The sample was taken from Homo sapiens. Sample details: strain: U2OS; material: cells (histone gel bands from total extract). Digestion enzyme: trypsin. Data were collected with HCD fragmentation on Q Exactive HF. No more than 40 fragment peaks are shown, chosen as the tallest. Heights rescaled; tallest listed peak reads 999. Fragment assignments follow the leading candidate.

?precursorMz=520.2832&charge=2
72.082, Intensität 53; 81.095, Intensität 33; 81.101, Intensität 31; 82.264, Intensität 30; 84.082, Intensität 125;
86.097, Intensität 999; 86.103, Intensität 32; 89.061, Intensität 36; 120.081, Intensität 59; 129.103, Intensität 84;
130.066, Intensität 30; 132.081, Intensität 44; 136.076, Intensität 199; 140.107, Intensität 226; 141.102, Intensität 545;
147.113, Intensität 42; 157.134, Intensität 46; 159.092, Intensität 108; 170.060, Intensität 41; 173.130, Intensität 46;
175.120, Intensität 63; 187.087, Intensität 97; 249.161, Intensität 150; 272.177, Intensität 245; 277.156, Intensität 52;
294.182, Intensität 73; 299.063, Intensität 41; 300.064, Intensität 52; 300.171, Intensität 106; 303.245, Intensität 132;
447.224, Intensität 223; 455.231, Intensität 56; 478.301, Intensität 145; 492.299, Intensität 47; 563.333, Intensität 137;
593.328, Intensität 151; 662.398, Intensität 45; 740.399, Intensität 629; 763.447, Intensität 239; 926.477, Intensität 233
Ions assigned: 147.113 is y1, 294.182 is y2, 478.301 is y3, 593.328 is y4, 740.399 is y5, 926.477 is y6, 300.171 is b2, 447.224 is b6^2, 129.103 is y1-H2O, 277.156 is y2-NH3, 455.231 is y6-NH3^2, 272.177 is a2, 84.082 is K-NH3 immonium, 86.097 is L/I immonium, 120.081 is F immonium, 159.092 is W immonium
Proposed peptide: IWFDK(prop)FK
Confidence: strong
Not ruled out: none close
Formula: C54H74N10O11 | Calculated mass: 1038.5539 Da | Precursor error: -1.9 ppm | Intensity explained: 58% | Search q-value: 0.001 | Protein's organism: Homo sapiens